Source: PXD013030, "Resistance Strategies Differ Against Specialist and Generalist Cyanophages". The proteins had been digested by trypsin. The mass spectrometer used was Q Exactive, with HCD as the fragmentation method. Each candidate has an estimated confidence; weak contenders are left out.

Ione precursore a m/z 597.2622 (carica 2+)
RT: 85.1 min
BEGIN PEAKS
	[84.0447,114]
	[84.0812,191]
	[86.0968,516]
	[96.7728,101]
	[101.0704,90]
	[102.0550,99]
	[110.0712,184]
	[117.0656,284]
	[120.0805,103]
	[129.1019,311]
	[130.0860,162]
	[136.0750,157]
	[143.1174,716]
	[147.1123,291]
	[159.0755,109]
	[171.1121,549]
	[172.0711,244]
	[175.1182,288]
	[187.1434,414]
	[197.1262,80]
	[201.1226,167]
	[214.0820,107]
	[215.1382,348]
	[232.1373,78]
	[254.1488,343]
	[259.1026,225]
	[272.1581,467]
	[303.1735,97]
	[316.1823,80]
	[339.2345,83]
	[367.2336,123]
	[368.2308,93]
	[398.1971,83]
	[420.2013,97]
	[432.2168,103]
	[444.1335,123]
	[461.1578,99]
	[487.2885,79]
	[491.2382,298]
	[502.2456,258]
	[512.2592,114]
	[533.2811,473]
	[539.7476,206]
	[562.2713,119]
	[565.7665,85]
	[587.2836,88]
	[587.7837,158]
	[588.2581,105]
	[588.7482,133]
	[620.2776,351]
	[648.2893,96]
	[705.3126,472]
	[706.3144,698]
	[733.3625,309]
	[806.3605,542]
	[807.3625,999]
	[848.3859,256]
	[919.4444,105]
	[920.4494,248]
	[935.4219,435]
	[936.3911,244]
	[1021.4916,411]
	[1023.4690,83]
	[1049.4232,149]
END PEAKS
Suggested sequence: [+57.0215]-SNSDLEANMR (0.60)
Measured neutral mass: 1192.510 Da
Interpreted peaks:
BEGIN PEAKS
	[84.0447,114] [Imm-E-H2O]
	[84.0812,191] [?]
	[86.0968,516] [Imm-L/I]
	[96.7728,101] [?]
	[101.0704,90] [?]
	[102.0550,99] [Imm-E]
	[110.0712,184] [?]
	[117.0656,284] [a1]
	[120.0805,103] [?]
	[129.1019,311] [?]
	[130.0860,162] [?]
	[136.0750,157] [?]
	[143.1174,716] [?]
	[147.1123,291] [?]
	[159.0755,109] [?]
	[171.1121,549] [?]
	[172.0711,244] [?]
	[175.1182,288] [y1]
	[187.1434,414] [?]
	[197.1262,80] [?]
	[201.1226,167] [?]
	[214.0820,107] [?]
	[215.1382,348] [?]
	[232.1373,78] [?]
	[254.1488,343] [?]
	[259.1026,225] [b2]
	[272.1581,467] [?]
	[303.1735,97] [?]
	[316.1823,80] [?]
	[339.2345,83] [?]
	[367.2336,123] [?]
	[368.2308,93] [?]
	[398.1971,83] [?]
	[420.2013,97] [y3]
	[432.2168,103] [?]
	[444.1335,123] [b4-NH3]
	[461.1578,99] [b4]
	[487.2885,79] [?]
	[491.2382,298] [y4]
	[502.2456,258] [?]
	[512.2592,114] [?]
	[533.2811,473] [?]
	[539.7476,206] [?]
	[562.2713,119] [?]
	[565.7665,85] [?]
	[587.2836,88] [?]
	[587.7837,158] [?]
	[588.2581,105] [precursor-H2O++]
	[588.7482,133] [precursor-NH3++]
	[620.2776,351] [y5]
	[648.2893,96] [?]
	[705.3126,472] [?]
	[706.3144,698] [?]
	[733.3625,309] [y6]
	[806.3605,542] [?]
	[807.3625,999] [?]
	[848.3859,256] [y7]
	[919.4444,105] [?]
	[920.4494,248] [?]
	[935.4219,435] [y8]
	[936.3911,244] [?]
	[1021.4916,411] [?]
	[1023.4690,83] [?]
	[1049.4232,149] [?]
END PEAKS